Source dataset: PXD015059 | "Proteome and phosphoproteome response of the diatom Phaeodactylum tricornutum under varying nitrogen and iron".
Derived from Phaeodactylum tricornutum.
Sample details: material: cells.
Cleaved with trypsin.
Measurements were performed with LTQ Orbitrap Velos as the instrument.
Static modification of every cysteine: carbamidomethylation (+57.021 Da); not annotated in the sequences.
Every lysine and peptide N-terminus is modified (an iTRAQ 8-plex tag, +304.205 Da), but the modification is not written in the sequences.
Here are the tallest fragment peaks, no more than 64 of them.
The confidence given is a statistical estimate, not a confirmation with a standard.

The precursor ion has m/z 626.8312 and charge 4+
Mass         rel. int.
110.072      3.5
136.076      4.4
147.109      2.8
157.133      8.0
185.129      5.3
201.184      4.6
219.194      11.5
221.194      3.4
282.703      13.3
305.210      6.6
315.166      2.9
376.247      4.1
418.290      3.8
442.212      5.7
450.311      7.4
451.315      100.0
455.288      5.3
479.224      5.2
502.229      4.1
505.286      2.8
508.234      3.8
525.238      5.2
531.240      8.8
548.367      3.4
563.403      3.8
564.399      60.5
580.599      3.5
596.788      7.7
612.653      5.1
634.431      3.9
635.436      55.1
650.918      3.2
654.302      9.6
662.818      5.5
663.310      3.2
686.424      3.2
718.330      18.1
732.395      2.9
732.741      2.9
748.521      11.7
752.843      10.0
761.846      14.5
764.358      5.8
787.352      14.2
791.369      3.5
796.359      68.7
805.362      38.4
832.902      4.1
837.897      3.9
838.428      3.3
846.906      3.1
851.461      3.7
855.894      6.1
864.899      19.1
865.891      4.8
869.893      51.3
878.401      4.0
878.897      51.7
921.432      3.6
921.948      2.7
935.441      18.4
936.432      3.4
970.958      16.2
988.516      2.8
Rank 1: AQ(+0.98)AFQHGM(+15.99)DQSSFLALK - 0.75; alternatively AQAFQ(+0.98)HGM(+15.99)DQSSFLALK - 0.20
The fragments leave the site open.
From protein: Heat shock protein 90 (PTTT1_LOCUS36965, A0A8J9SS28)
Position in protein: 637-653
Observed mass: 2503.296 Da
Annotation, assuming the first: 451.315 = y_1, 564.399 = y_2, 282.703 = y_2++, 635.436 = y_3, 748.521 = y_4, 376.247 = b_1, 505.286 = b_2, 851.461 = b_5, 988.516 = b_6, 596.788 = b_8++, 654.302 = b_9++, 718.330 = b_10++, 761.846 = b_11++, 805.362 = b_12++, 878.897 = b_13++, 935.441 = b_14++, 970.958 = b_15++, 752.843 = b_11-H2O++, 796.359 = b_12-H2O++, 869.893 = b_13-H2O++, 157.133 = internal LA-CO, 185.129 = internal LA, 110.072 = imm. H, 305.210 = tag ion